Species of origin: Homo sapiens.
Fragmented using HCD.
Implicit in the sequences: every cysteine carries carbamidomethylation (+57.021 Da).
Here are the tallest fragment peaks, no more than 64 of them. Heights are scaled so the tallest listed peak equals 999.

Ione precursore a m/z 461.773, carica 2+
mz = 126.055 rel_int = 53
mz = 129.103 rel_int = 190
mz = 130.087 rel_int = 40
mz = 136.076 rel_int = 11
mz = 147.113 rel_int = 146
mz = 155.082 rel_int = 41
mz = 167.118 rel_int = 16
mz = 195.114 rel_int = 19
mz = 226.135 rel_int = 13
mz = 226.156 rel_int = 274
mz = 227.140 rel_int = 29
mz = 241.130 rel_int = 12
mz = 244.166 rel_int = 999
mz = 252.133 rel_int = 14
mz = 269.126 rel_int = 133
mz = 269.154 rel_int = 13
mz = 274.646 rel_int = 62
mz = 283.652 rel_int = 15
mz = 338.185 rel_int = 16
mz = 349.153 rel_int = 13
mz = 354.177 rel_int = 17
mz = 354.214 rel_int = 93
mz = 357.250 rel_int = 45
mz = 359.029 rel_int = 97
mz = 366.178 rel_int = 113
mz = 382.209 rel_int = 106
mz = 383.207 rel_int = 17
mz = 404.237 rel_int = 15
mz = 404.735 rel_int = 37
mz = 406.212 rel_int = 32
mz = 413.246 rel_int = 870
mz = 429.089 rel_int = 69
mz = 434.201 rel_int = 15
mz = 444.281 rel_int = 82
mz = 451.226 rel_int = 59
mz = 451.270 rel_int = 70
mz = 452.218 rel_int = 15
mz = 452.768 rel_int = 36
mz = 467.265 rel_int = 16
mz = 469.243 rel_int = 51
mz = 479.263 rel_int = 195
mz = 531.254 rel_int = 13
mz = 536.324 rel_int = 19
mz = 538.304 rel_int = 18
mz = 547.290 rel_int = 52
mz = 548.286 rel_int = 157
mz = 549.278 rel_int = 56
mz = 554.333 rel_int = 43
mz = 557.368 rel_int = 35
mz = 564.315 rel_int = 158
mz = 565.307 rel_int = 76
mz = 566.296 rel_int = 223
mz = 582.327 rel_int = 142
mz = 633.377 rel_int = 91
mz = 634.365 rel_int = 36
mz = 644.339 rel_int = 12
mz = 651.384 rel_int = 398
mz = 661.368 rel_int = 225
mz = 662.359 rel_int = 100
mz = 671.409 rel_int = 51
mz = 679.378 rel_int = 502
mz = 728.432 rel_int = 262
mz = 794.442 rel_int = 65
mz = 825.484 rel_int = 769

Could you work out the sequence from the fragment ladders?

Given a precursor m/z of 461.773 and a charge of 2+, the neutral mass equals 921.531 Da.

y ions in order from the C-terminus, measured from water plus a proton (19.018):
y1 147.113: +128.095 = K
y2 244.166: +97.053 = P
y3 357.250: +113.084 = L/I
y4 444.281: +87.031 = S
y5 557.368: +113.087 = L/I
y6 671.409: +114.041 = N
y7 728.432: +57.023 = G
y8 825.484: +97.052 = P
End of the y ladder to MH+: 97.05 = P

Beginning at a proton (1.007), read the b ions from the N-terminus:
b2 195.114: +194.107 = a gap consistent with P + P
b3 252.133: +57.019 = G
b4 366.178: +114.045 = N
b5 479.263: +113.085 = L/I
b6 566.296: +87.033 = S
b7 679.378: +113.082 = L/I
Step from the final b ion to the whole peptide (MH+ - H2O): 225.15 = a mass that would fit K + P

PPGNISLPK is the matched peptide, and its calculated mass is 921.528 Da. The ladders do not distinguish L from I.

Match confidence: 0.99
Fragment ions:
* 147.113 = y1
* 244.166 = y2
* 357.250 = y3
* 444.281 = y4
* 557.368 = y5
* 671.409 = y6
* 728.432 = y7
* 825.484 = y8
* 413.246 = y8(2+)
* 195.114 = b2
* 252.133 = b3
* 366.178 = b4
* 479.263 = b5
* 566.296 = b6
* 679.378 = b7
* 129.103 = y1-18
* 130.087 = y1-17
* 226.156 = y2-18
* 227.140 = y2-17
* 404.237 = y8-18(2+)
* 404.735 = y8-17(2+)
* 349.153 = b4-17
* 548.286 = b6-18
* 661.368 = b7-18
* 662.359 = b7-17
* 167.118 = a2
* 338.185 = a4
* 451.270 = a5
* 651.384 = a7
* 452.768 = p-18(2+)
* 155.082 = int(PG)
* 269.126 = int(PGN)
* 382.209 = int(PGNI)
* 469.243 = int(PGNIS)
* 582.327 = int(PGNISL)